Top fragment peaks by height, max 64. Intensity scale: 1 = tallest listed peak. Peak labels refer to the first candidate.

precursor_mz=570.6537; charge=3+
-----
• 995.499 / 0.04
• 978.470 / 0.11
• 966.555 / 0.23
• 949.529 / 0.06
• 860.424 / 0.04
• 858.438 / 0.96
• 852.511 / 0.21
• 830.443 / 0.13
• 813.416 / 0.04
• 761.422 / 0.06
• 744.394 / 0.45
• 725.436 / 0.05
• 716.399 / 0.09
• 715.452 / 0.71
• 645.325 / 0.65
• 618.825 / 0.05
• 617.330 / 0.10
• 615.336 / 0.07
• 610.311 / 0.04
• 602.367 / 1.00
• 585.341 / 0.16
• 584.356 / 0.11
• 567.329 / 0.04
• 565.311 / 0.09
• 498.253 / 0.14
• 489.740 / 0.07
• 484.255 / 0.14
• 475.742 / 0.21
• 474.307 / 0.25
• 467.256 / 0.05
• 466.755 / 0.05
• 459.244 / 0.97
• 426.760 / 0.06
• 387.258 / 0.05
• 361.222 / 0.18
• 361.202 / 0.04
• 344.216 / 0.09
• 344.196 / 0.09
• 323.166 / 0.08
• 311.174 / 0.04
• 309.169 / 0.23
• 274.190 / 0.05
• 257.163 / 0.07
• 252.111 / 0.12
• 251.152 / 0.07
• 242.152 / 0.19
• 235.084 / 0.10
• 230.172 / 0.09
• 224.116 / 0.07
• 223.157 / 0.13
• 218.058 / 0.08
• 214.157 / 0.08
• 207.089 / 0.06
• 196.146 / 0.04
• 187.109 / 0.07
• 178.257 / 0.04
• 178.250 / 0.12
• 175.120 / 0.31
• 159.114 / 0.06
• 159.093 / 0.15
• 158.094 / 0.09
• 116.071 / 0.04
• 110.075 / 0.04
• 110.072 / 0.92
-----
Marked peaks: y1 175.120, y2 274.190, y3 361.222, y4 474.307, y5 602.367, y6 715.452, y7 852.511, y7^2 426.760, y8 966.555, b1 344.216, b2 459.244, b3 645.325, b4 744.394, b5 858.438, b6 995.499, b6^2 498.253, b8^2 618.825, y1-NH3 158.094, y2-NH3 257.163, y3-NH3 344.196, y5-H2O 584.356, y5-NH3 585.341, y8-NH3 949.529, b6-NH3 978.470, b6-NH3^2 489.740, b8-NH3^2 610.311, a3 617.330, a4 716.399, a5 830.443, internal SV-CO 159.114, internal SV 187.109, internal IQ-CO 214.157, internal HI-CO 223.157, internal NH-CO 224.116, internal IQ 242.152, internal HI 251.152, internal NH 252.111, imm. H 110.072, imm. W 159.093, cleaved tag 230.172
Ranking:
- [+229.1629]-NDWVNHIQISVR	99%
Elemental formula: C73[13C]4H121N22[15N]O21; Calculated monoisotopic mass: 1708.9212 Da; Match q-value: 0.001; Protein's organism: Desulfitobacterium hafniense

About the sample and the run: The sample under study is from Desulfitobacterium hafniense DCB-2. Sample details: strain: DCB-2; material: cells; extract: OFF-Gel peptide fraction; fraction: 10. The proteins were cleaved with trypsin. The instrument in this experiment was Orbitrap Fusion Lumos; ions were fragmented by HCD.